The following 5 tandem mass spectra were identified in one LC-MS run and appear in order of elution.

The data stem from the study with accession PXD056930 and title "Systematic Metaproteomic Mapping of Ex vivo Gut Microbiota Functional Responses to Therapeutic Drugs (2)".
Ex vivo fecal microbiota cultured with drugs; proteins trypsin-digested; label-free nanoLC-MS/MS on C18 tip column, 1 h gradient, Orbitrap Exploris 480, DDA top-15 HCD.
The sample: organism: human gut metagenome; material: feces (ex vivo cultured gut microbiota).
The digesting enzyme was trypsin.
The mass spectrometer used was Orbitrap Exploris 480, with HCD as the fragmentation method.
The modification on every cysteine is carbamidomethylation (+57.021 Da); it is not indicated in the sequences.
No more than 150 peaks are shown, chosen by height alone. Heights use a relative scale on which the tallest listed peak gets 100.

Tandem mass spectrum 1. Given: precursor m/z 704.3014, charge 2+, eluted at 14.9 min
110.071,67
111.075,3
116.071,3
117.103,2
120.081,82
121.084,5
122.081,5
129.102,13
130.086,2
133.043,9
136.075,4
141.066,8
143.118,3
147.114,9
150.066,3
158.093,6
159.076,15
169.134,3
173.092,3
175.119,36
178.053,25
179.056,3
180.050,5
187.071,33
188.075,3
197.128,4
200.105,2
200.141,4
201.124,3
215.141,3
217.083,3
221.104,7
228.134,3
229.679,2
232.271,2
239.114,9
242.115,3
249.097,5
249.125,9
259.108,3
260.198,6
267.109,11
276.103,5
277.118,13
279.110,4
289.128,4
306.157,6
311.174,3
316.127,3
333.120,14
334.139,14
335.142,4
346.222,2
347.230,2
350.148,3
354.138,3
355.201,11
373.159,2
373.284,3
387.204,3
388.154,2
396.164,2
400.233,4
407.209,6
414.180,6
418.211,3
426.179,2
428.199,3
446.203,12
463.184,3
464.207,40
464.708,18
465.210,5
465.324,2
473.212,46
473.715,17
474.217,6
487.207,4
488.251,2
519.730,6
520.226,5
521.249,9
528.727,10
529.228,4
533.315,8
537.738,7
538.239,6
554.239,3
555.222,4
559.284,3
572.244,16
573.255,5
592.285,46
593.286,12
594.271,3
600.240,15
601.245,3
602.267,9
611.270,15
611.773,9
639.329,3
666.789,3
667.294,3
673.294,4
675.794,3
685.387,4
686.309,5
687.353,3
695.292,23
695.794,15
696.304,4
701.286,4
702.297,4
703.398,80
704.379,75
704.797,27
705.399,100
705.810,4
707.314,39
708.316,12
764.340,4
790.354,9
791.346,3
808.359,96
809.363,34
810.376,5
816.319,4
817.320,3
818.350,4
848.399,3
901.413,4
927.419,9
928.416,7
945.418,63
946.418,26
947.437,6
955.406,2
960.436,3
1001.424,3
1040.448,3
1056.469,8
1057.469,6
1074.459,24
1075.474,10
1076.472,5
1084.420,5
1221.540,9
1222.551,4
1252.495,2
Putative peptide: GEFEHTDANTMR
Conf.: high, 99%
Alternative assignments: none found
Monoisotopic mass: 1406.5885 Da
Ions assigned:
mz,ion
808.359,y7
120.081,immonium F
110.071,immonium H
945.418,y8
473.212,y8 2+
592.285,y5
464.207,y8-H2O 2+
707.314,y6
175.119,y1
809.363,y7 iso1
187.071,b2
946.418,y8 iso1
1074.459,y9
695.292,precursor-H2O 2+
464.708,y8-H2O 2+ iso1
473.715,y8 2+ iso1
572.244,a5
600.240,b5
695.794,precursor-H2O 2+ iso1
159.076,a2
611.270,y10 2+
334.139,b3
277.118,internal-EF
708.316,y6 iso1
593.286,y5 iso1
267.109,internal-EH
528.727,y9-H2O 2+
611.773,y10 2+ iso1
249.125,internal-EF-CO
927.419,y8-H2O
239.114,internal-HT
1221.540,y10
521.249,y4
790.354,y7-H2O
602.267,y10-H2O 2+
537.738,y9 2+
928.416,y8-H2O iso1
221.104,internal-HT-H2O
414.180,internal-FEH
474.217,y8 2+ iso2
158.093,y1-NH3
407.209,y3
538.239,y9 2+ iso1
306.157,y2
249.097,internal-EH-H2O
121.084,immonium F iso1
1084.420,b10-H2O
465.210,y8-H2O 2+ iso2
289.128,y2-NH3
701.286,b6
816.319,b7
1222.551,y10 iso1
673.294,a6
335.142,b3 iso1
529.228,y9-H2O 2+ iso1
601.245,b5 iso1
667.294,y11-H2O 2+ iso1
791.346,y7-NH3
259.108,internal-EF-H2O
463.184,b4
675.794,y11 2+
217.083,internal-TD
666.789,y11-H2O 2+
817.320,b7 iso1
188.075,b2 iso1
316.127,b3-H2O
111.075,immonium H iso1
354.138,internal-HTD
396.164,y7-NH3 2+

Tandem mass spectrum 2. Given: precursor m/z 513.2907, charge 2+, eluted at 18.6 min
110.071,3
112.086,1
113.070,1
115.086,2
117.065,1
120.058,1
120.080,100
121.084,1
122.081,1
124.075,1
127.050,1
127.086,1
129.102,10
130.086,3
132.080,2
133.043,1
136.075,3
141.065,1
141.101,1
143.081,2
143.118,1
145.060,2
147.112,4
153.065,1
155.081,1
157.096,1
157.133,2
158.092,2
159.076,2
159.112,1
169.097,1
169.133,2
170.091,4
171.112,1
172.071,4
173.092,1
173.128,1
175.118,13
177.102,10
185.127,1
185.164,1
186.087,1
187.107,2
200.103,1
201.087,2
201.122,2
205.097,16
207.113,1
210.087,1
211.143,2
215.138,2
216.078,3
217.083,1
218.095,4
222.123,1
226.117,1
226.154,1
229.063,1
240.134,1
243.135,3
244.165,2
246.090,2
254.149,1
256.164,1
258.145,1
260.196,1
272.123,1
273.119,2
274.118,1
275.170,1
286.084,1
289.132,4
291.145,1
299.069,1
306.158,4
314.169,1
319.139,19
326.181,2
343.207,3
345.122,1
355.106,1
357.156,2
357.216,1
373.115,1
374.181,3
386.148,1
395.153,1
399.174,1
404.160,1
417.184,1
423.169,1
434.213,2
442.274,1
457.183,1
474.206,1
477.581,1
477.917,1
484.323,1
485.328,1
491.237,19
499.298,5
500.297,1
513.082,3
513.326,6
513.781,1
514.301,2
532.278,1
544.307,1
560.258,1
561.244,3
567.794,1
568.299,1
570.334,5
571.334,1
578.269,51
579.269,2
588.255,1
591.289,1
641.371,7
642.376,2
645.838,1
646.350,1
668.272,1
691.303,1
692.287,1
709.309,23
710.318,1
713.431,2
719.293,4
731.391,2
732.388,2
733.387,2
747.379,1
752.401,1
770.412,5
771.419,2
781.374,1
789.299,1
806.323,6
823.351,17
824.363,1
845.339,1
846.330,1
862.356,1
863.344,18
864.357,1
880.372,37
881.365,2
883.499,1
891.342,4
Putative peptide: AALEAAGVPAR
Conf.: fairly high, 90%
Alternative assignments: none found
Monoisotopic mass: 1024.5665 Da
Ions assigned:
mz,ion
175.118,y1
641.371,y7
499.298,y5
570.334,y6
770.412,y8
343.207,y3
642.376,y7 iso1
158.092,y1-NH3
143.081,b2
115.086,a2
771.419,y8 iso1
326.181,y3-NH3
256.164,b3
112.086,immonium R-NH3
442.274,y4
571.334,y6 iso1
883.499,y9
500.297,y5 iso1
752.401,y8-H2O
Probable second peptide in the scan: FGNMSGQMR, 2+, precursor 514.23. Ions: b2 205.097, y2 306.158, b3 319.139, y3 434.213, y4 491.237, y5 578.269, y6 709.309, y7 823.351, y8 880.372

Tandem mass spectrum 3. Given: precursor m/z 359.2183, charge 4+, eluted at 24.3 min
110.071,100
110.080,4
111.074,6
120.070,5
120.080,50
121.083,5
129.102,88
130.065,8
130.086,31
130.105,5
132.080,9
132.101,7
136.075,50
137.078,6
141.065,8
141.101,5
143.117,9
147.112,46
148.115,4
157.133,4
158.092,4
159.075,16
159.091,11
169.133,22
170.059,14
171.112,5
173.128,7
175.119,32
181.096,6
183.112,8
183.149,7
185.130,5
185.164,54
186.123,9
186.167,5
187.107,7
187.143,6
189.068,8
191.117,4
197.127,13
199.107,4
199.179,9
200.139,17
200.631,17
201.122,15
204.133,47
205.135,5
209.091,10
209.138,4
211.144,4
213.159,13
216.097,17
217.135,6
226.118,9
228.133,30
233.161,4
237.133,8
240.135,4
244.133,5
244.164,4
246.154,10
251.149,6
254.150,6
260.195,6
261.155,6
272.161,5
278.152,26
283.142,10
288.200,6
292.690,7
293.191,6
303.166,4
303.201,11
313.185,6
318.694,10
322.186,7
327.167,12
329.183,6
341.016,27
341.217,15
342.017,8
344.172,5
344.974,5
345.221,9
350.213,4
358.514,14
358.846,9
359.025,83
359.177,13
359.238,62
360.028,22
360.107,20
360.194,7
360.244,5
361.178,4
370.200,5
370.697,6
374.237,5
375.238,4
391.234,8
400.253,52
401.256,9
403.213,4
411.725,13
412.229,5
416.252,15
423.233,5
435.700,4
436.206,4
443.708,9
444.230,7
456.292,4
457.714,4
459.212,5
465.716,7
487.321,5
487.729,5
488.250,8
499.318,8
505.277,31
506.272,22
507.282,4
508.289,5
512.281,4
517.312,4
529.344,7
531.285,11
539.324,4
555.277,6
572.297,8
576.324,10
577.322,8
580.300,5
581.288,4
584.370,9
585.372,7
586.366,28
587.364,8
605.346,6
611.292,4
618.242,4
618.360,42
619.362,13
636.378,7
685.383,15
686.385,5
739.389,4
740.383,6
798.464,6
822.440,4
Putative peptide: LDKTNIIHVPVGK
Conf.: high, 99%
Alternative assignments: none found
Monoisotopic mass: 1432.8402 Da
Ions assigned:
mz,ion
110.071,immonium H
129.102,y1-H2O
400.253,y4
204.133,y2
147.112,y1
130.086,y1-NH3
200.631,y4 2+
201.122,a2
685.383,b6
341.217,internal-NII
303.201,y3
318.694,y6 2+
401.256,y4 iso1
186.123,y2-H2O
499.318,y5
572.297,b5
187.107,y2-NH3
636.378,y6
254.150,internal-PVG
555.277,b5-NH3
798.464,b7
111.074,immonium H iso1
130.105,y1-H2O iso1
686.385,b6 iso1
205.135,y2 iso1
539.324,y10 2+
148.115,y1 iso1

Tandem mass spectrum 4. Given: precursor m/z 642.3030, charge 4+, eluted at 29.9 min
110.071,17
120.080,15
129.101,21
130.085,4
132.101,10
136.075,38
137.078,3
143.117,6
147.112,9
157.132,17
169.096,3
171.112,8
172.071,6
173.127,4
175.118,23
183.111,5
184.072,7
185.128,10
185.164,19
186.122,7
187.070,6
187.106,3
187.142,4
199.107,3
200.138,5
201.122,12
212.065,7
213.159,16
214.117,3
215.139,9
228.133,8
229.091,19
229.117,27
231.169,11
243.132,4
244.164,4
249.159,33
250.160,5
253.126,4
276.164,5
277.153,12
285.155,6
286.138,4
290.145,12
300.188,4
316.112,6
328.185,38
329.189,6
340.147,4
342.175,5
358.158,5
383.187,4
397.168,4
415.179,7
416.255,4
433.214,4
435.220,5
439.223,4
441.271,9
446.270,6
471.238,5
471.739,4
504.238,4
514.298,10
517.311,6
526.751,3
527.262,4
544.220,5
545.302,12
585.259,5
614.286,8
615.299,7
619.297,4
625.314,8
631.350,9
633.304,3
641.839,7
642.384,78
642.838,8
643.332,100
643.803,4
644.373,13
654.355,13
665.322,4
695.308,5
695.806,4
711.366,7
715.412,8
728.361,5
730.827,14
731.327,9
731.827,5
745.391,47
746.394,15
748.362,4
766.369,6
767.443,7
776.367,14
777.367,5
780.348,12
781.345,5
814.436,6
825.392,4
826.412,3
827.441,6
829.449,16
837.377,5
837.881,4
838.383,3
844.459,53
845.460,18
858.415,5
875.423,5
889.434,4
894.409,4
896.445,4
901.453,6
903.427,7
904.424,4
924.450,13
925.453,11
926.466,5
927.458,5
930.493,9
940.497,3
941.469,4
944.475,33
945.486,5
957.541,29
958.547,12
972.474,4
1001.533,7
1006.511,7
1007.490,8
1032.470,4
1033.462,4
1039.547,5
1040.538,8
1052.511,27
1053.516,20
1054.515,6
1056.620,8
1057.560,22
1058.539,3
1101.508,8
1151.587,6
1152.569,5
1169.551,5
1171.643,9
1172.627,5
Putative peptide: TPQHMQGINVAGYHEHFITDDR
Conf.: high, 99%
Alternative assignments: none found
Monoisotopic mass: 2565.1819 Da
Ions assigned:
mz,ion
136.075,immonium Y
175.118,y1
110.071,immonium H
120.080,immonium F
730.827,y12 2+
290.145,y2
780.348,b7
731.327,y12 2+ iso1
1007.490,b9
171.112,a2
615.299,y16 3+
903.427,y7
766.369,y6
695.308,y11 2+
585.259,y9 2+
781.345,b7 iso1
1169.551,y9
837.377,y14 2+
731.827,y12 2+ iso2
875.423,b8-H2O
619.297,y5
837.881,y14 2+ iso1
748.362,y6-H2O
1032.470,y8
504.238,b9 2+
695.806,y11 2+ iso1
904.424,y7 iso1
199.107,b2
137.078,immonium Y iso1
838.383,y14 2+ iso2

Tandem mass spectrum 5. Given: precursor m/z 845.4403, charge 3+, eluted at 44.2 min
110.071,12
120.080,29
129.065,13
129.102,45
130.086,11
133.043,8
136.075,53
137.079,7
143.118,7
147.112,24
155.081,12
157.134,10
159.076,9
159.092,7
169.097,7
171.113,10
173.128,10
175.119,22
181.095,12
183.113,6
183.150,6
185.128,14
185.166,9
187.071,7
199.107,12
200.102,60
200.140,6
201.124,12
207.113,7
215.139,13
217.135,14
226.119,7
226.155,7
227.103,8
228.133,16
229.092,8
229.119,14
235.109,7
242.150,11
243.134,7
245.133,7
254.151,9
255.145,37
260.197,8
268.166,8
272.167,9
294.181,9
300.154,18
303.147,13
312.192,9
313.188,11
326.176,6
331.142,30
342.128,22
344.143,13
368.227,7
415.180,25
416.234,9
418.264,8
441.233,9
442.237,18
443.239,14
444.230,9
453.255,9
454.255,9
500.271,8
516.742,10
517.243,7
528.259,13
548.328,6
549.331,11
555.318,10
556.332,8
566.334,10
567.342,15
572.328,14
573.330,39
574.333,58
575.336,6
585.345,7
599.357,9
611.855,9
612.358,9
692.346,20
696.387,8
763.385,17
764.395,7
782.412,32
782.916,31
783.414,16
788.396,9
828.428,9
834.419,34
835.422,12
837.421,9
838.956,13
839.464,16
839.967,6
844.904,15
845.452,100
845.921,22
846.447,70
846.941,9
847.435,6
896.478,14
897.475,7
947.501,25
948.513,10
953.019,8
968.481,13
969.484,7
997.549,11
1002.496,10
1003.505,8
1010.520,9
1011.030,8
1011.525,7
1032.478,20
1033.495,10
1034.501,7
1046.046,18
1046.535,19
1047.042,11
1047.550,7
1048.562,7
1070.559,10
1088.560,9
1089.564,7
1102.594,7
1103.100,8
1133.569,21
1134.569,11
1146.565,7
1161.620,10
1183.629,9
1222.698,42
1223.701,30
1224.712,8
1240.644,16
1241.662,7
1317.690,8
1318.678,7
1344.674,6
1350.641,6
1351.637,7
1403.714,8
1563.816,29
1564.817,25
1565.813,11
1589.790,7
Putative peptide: AGAMIADLDLPEDPKTTYTIGTIK
Conf.: high, 99%
Alternative assignments: none found
Monoisotopic mass: 2533.2986 Da
Ions assigned:
mz,ion
200.102,b3
136.075,immonium Y
129.102,y1-H2O
1222.698,y11
782.412,y14 2+
782.916,y14 2+ iso1
331.142,b4
1223.701,y11 iso1
1563.816,y14
1564.817,y14 iso1
415.180,internal-ADLD
147.112,y1
342.128,internal-PED
1046.046,y19 2+
300.154,internal-IAD
783.414,y14 2+ iso2
839.464,y15 2+ iso1
896.478,y16 2+
344.143,internal-DLD
129.065,b2
303.147,a4
838.956,y15 2+
201.124,y4-NH3 2+
1565.813,y14 iso2
130.086,y1-NH3
997.549,y9
1002.496,b19 2+
1010.520,y18 2+
416.234,a5
611.855,y11 2+
612.358,y11 2+ iso1
444.230,b5
953.019,y17 2+
1103.100,y20 2+ iso1
1011.030,y18 2+ iso1
1224.712,y11 iso2
260.197,y2
418.264,y4
1011.525,y18 2+ iso2
1102.594,y20 2+
137.079,immonium Y iso1
839.967,y15 2+ iso2